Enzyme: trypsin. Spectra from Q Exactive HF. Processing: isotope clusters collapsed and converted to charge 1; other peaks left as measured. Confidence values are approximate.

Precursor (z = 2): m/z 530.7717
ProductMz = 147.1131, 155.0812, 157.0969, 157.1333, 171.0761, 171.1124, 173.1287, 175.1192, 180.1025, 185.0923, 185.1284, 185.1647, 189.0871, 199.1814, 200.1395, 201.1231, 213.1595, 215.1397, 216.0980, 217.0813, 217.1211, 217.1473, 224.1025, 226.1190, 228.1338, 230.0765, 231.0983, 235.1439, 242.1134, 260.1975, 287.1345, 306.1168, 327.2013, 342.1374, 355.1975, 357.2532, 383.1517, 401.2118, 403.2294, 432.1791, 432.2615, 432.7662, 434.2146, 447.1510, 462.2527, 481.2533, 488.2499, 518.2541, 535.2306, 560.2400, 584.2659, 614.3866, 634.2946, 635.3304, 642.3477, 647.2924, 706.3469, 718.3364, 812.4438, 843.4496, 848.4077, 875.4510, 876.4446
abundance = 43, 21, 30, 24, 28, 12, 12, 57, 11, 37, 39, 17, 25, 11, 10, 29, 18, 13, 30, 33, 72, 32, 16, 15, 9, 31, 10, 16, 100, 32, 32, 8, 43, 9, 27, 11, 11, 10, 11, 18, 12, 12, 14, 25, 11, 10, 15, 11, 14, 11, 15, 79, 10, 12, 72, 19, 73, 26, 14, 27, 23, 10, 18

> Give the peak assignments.
147.1131	y1 +K
260.1975	y2 +L
462.2527	y4 +SD
706.3469	y6 +PM[Oxidation]
876.4446	y8 +GL
185.0923	b2 +SP
242.1134	b3 +G
355.1975	b4 +L
642.3477	y6-CH4SO
401.2118	y7-H2O²⁺
224.1025	b3-H2O
157.0969	a2
327.2013	a4
447.1510	PM[Oxidation]SD internal
560.2400	PM[Oxidation]SDL internal

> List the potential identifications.
SPGLPM[Oxidation]SDLK (almost certain)

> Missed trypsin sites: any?
Zero missed sites.

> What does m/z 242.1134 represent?
What appears at m/z 242.1134 is b3, namely the first 3 residues (SPG), charge 1+.